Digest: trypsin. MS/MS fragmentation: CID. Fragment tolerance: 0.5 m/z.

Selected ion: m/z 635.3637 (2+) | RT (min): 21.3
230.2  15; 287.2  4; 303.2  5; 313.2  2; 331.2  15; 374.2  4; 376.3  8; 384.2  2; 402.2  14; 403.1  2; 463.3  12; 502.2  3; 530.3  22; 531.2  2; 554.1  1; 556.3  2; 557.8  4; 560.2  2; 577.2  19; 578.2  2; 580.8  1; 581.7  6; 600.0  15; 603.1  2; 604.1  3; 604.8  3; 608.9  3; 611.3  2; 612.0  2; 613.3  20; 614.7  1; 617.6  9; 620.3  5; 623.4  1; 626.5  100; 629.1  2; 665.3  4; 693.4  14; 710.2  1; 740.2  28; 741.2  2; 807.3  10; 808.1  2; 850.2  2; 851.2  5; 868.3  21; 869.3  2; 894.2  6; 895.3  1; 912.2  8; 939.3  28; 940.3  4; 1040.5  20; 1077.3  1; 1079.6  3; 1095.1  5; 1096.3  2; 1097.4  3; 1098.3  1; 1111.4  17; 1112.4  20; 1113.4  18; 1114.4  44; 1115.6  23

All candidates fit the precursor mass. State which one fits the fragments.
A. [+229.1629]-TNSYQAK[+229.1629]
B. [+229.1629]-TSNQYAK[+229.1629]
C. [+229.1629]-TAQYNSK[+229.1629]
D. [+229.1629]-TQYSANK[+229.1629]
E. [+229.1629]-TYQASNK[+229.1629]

The answer is C.

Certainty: 99%
Labelled peaks:
| m/z | ion |
|---|---|
| 303.2 | a1 |
| 331.2 | b1 |
| 374.2 | a2 |
| 376.3 | y1 |
| 402.2 | b2 |
| 403.1 | b2 M+1 |
| 463.3 | y2 |
| 502.2 | a3 |
| 530.3 | b3 |
| 531.2 | b3 M+1 |
| 577.2 | y3 |
| 578.2 | y3 M+1 |
| 626.5 | precursor-H2O²⁺ |
| 665.3 | a4 |
| 693.4 | b4 |
| 740.2 | y4 |
| 741.2 | y4 M+1 |
| 807.3 | b5 |
| 808.1 | b5 M+1 |
| 851.2 | y5-NH3 |
| 868.3 | y5 |
| 869.3 | y5 M+1 |
| 894.2 | b6 |
| 895.3 | b6 M+1 |
| 939.3 | y6 |
| 940.3 | y6 M+1 |